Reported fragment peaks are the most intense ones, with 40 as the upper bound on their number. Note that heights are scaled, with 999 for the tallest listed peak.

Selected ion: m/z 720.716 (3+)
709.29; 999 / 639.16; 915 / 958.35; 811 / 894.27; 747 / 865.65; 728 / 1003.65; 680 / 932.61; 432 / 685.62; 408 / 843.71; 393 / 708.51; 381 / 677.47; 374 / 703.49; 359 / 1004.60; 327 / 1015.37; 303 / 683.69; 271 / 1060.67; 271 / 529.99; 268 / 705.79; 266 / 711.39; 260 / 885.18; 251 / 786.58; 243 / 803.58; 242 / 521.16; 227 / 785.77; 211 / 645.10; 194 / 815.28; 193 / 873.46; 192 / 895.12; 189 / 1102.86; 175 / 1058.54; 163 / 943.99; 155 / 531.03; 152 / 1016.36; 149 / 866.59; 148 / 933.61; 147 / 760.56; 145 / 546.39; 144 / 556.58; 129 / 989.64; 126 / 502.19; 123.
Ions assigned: 803.58 y7, 932.61 y8, 1003.65 y9, 1102.86 y10, 815.28 y15++, 865.65 y16++, 760.56 b6, 873.46 b7, 1058.54 b9, 529.99 b9++, 786.58 y7-NH3, 933.61 y8 isotope, 1004.60 y9 isotope
Ranking: {"(cam)-MNKTDLINAVAEQADLTKK": 0.35, "MNKTD(cam)LINAVAEQADLTKK": 0.20, "MNK(cam)TDLINAVAEQADLTKK": 0.15}
The doubt is over which residue is modified.

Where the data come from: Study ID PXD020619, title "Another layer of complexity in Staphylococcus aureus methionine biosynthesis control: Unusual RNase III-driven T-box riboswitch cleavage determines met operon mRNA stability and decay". The sample comes from Staphylococcus aureus subsp. aureus str. Newman. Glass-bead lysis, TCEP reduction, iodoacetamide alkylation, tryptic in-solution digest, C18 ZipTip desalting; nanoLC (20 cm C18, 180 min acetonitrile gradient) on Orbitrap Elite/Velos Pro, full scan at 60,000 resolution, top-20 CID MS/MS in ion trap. Sample conditions: strain: Newman; material: cells; medium: chemically defined medium without methionine; treatment: methionine addition after methionine deprivation; dose: 10 mM methionine. Proteins were digested with trypsin. Expect fragment mass errors of up to 0.5 m/z.